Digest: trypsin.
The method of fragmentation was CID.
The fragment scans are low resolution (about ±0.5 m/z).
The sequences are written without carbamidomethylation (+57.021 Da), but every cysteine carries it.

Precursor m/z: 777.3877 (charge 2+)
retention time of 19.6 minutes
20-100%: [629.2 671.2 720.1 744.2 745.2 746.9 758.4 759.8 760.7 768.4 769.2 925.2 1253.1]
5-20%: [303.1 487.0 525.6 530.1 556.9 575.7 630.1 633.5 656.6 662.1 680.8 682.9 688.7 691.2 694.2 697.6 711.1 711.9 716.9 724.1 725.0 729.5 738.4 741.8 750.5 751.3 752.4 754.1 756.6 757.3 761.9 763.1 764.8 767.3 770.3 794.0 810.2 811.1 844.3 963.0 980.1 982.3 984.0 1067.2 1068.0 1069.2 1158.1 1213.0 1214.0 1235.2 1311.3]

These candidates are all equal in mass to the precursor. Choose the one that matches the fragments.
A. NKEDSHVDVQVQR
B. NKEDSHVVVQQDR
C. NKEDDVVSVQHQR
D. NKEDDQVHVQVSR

The answer is A, NKEDSHVDVQVQR. b and y ions matched to peaks: 13 for A, 9 for B, 7 for C and 6 for D.

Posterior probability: 0.99
Fragment assignments: 768.4 (parent-H2O++) | 629.2 (y5+) | 744.2 (y6+) | 720.1 (y12++) | 925.2 (b8+) | 303.1 (y2+) | 810.2 (b7+) | 630.1 (y5+ M+1) | 1311.3 (y11+) | 694.2 (b6-NH3+) | 811.1 (b7+ M+1) | 487.0 (b4+) | 711.1 (b6+) | 530.1 (y4+)